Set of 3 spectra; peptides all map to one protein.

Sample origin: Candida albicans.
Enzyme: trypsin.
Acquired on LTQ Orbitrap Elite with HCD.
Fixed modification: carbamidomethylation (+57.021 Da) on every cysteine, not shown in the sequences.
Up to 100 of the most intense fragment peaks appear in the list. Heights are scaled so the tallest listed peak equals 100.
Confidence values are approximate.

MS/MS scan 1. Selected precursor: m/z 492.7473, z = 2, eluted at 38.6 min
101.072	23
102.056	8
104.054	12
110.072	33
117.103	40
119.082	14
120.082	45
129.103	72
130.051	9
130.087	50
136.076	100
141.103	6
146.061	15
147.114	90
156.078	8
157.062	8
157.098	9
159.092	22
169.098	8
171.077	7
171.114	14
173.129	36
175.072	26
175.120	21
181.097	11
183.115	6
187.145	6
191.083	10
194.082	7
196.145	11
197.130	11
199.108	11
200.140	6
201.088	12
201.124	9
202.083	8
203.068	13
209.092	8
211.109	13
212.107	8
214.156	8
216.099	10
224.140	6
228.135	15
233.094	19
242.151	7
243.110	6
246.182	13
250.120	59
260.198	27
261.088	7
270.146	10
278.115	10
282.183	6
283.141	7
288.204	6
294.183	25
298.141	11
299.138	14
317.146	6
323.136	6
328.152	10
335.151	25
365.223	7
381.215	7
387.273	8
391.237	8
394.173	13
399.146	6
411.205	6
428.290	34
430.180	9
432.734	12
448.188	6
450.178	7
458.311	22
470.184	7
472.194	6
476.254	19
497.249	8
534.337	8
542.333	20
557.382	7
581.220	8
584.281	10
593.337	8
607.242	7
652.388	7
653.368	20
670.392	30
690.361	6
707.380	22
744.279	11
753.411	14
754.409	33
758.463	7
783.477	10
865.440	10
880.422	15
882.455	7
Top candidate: NYNTTMIK, very high
Peaks accounted for: immonium Y at 136.076, y1 at 147.114, y1-H2O at 129.103, a2 at 250.120, y1-NH3 at 130.087, y2 at 260.198, y6 at 707.380, int(NTT-H2O) at 299.138, immonium M at 104.054, b2 at 278.115, y5 at 593.337, y3 at 391.237, b2-NH3 at 261.088, int(NTT) at 317.146, int(NTTM) at 448.188

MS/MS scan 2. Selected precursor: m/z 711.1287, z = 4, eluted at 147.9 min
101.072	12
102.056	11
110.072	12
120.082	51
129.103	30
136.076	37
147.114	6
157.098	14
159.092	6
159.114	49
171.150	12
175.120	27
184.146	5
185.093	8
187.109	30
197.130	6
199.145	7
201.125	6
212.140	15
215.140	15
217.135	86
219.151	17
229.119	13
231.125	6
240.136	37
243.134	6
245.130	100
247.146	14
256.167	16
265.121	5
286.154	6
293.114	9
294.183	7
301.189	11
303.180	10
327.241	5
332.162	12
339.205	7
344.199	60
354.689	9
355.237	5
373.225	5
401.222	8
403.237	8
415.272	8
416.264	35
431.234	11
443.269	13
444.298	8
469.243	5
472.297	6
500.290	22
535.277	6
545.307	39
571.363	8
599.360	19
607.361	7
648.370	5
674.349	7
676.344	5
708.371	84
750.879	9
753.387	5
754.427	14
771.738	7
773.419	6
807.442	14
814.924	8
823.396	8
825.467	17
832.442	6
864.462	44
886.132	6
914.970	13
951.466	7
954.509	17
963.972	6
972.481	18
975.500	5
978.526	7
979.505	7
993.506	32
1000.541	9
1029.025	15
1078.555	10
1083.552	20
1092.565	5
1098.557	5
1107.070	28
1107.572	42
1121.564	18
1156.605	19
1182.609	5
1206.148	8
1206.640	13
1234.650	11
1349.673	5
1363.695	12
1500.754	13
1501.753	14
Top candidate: VSPFVVGVIDAEKHELQEGVYELQR, very high
Peaks accounted for: int(PF) at 245.130, int(PF-CO) at 217.135, y5 at 708.371, int(PFV) at 344.199, immonium F at 120.082, a2 at 159.114, y7 at 864.462, y19²⁺ M+1 at 1107.572, y4 at 545.307, immonium Y at 136.076, y3 at 416.264, y8 at 993.506, int(VG-CO) at 129.103, b2 at 187.109, y19²⁺ at 1107.070, y1 at 175.120, int(PFVVG) at 500.290, int(PFVVGV) at 599.360, y20²⁺ at 1156.605, y16²⁺ at 972.481, y9 at 1121.564, int(FV-CO) at 219.151, a3 at 256.167, int(EL-CO) at 215.140, y17²⁺ at 1029.025, int(VG) at 157.098, y12 M+1 at 1501.753, y6 at 807.442, int(FV) at 247.146, y12 at 1500.754, y21²⁺ M+1 at 1206.640, int(PFVV) at 443.269, int(ID) at 229.119, y15²⁺ at 914.970, int(VV-CO) at 171.150, immonium H at 110.072, int(SPF) at 332.162, y11 at 1363.695, immonium Q at 101.072, immonium E at 102.056, y10 at 1234.650, b4 at 431.234, y2 at 303.180, y18²⁺ at 1078.555, y5²⁺ at 354.689, int(YE) at 293.114, y12²⁺ at 750.879, int(SP) at 185.093, a4 at 403.237, y21²⁺ at 1206.148, y13²⁺ at 814.924, int(VV) at 199.145, int(ID-CO) at 201.125, int(EL) at 243.134, y16-NH3²⁺ at 963.972, y2-NH3 at 286.154, y19-NH3²⁺ at 1098.557, int(VVGV) at 355.237, int(YE-CO) at 265.121, y8-H2O at 975.500

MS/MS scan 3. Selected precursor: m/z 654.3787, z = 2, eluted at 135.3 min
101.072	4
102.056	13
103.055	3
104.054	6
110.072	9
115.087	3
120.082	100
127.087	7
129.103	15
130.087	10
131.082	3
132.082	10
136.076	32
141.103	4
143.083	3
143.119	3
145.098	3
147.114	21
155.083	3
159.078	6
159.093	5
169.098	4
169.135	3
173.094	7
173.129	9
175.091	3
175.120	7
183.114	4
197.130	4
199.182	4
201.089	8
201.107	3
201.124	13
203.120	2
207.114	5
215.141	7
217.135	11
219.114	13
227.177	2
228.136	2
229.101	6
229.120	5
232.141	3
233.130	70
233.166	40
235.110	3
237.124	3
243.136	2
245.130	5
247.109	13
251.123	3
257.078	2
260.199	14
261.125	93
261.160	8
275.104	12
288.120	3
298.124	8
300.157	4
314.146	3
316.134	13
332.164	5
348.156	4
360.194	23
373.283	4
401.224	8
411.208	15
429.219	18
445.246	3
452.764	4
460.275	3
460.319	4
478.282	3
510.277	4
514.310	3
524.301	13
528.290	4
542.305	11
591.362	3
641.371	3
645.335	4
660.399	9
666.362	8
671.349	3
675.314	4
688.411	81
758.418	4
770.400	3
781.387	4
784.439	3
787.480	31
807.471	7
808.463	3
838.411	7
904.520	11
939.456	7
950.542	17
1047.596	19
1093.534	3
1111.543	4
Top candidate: LFPYVPMSIIK, very high
Peaks accounted for: immonium F at 120.082, y6 at 688.411, a2 at 233.166, immonium Y at 136.076, y7 at 787.480, int(PYV) at 360.194, y1 at 147.114, y9 at 1047.596, int(PMSI) at 429.219, y8 at 950.542, y1-H2O at 129.103, y2 at 260.199, y9²⁺ at 524.301, int(PMS) at 316.134, int(PMSII) at 542.305, y1-NH3 at 130.087, int(PMS-H2O) at 298.124, b2 at 261.160, immonium M at 104.054, int(MSI) at 332.164, y4 at 460.319, y3 at 373.283, y5 at 591.362

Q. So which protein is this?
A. Proline dehydrogenase (PUT1, A0A1D8PNH4).

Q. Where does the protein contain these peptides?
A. LFPYVPMSIIK (106-116), NYNTTMIK (219-226), VSPFVVGVIDAEKHELQEGVYELQR (257-281).

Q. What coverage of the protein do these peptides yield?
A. Covered residues: 44/489 (9%).